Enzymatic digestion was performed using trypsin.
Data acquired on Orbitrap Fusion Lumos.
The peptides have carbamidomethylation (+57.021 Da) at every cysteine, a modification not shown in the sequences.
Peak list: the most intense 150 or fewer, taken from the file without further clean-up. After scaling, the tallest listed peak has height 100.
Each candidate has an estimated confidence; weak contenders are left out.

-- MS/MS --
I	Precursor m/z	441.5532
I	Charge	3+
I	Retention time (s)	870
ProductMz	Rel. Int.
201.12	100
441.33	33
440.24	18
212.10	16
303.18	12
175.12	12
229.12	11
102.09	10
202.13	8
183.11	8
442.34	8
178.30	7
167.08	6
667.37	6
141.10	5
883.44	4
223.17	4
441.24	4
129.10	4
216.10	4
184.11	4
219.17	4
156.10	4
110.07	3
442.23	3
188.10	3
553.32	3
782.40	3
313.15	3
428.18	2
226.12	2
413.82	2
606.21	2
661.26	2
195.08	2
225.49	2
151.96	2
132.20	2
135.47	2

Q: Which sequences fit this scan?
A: DLPNTDNIHQR 0.99

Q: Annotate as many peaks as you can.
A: 110.07 (imm H), 175.12 (y1), 184.11 (internal PN-28), 188.10 (internal NT-28), 201.12 (a2), 202.13 (a2 iso1), 212.10 (internal PN), 216.10 (internal NT), 229.12 (b2), 303.18 (y2), 313.15 (internal PNT), 428.18 (internal PNTD), 553.32 (y4), 667.37 (y5), 782.40 (y6), 883.44 (y7)

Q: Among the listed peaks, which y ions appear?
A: y1, y2, y4, y5, y6 and y7.

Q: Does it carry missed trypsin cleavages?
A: No missed sites.

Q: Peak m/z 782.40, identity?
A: m/z 782.40 corresponds to y6, i.e. the last 6 residues (DNIHQR), charge 1+.

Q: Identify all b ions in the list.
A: b2.